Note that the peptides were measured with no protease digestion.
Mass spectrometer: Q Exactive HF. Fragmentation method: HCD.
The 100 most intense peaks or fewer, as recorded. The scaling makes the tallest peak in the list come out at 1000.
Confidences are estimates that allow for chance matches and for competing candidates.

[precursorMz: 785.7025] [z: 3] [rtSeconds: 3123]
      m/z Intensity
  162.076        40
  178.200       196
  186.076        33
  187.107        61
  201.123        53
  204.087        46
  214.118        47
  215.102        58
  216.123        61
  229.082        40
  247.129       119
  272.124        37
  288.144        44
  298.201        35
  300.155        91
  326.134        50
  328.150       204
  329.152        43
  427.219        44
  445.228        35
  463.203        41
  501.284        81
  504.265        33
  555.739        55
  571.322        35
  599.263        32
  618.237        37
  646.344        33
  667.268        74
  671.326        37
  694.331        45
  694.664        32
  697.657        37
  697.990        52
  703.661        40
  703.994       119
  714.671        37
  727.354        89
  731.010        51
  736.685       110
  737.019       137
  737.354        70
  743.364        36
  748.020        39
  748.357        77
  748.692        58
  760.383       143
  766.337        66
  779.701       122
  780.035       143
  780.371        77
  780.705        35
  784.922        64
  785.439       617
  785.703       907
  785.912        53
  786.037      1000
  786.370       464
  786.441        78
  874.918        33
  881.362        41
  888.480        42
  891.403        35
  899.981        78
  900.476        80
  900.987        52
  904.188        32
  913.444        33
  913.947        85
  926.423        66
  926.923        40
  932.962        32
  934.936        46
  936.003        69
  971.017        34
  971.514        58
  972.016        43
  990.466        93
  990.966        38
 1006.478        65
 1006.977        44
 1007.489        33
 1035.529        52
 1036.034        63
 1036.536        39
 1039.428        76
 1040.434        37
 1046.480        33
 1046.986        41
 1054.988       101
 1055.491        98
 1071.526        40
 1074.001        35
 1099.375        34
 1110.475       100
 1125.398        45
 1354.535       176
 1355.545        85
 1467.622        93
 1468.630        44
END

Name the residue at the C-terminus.
The residue is glutamate (E).

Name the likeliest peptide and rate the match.
(ac)-ATEGEHVDSAAEDLKNAAKEVE [99%]

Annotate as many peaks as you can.
a2+ (187.107) | b2+ (215.102) | y2+ (247.129) | int(AAE) (272.124) | b3-H2O+ (326.134) | y9++ (501.284) | y4+ (504.265) | b11++ (555.739) | y6+ (646.344) | b6+ (667.268) | y19+++ (671.326) | y7-NH3+ (743.364) | y21+++ (748.020) | y21+++ M+1 (748.357) | y21+++ M+2 (748.692) | y7+ (760.383) | b7+ (766.337) | parent-H2O+++ (779.701) | parent-H2O+++ M+1 (780.035) | parent-H2O+++ M+2 (780.371) | parent-H2O+++ M+3 (780.705) | parent+++ (785.703) | parent+++ M+1 (786.037) | parent+++ M+2 (786.370) | b8+ (881.362) | y8+ (888.480) | y17++ (913.444) | b18++ (926.423) | b18++ M+1 (926.923) | b19++ (990.466) | b19++ M+1 (990.966) | y19++ (1006.478) | y19++ M+1 (1006.977) | b10+ (1039.428) | b10+ M+1 (1040.434) | b20-NH3++ (1046.480) | b20-NH3++ M+1 (1046.986) | b20++ (1054.988) | b20++ M+1 (1055.491) | b11+ (1110.475) | b13+ (1354.535) | b13+ M+1 (1355.545) | b14+ (1467.622) | b14+ M+1 (1468.630)